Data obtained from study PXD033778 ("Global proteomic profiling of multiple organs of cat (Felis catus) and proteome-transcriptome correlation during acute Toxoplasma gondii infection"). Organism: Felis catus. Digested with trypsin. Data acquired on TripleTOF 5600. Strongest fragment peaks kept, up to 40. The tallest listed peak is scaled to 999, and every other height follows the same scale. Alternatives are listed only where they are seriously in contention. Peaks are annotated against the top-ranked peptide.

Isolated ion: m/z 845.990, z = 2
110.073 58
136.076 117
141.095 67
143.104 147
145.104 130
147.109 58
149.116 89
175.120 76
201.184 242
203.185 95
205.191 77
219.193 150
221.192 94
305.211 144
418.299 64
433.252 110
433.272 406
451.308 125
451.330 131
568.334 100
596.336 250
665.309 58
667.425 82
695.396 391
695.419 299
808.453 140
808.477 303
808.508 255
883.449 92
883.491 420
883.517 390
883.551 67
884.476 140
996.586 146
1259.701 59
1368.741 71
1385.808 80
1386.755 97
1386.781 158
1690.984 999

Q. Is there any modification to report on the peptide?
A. Yes, the peptide is modified: an iTRAQ 8-plex tag on the N-terminus and an iTRAQ 8-plex tag on K9.

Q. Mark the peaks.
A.
m/z 883.491: y5
m/z 996.586: y6 +I
m/z 433.272: b1 +(itraq8)-Q
m/z 596.336: b2 +Y
m/z 695.396: b3 +V
m/z 808.477: b4 +I
m/z 568.334: a2
m/z 136.076: immonium Y
m/z 305.211: intact tag

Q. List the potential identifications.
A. (itraq8)-QYVIPGMFK(itraq8), 0.95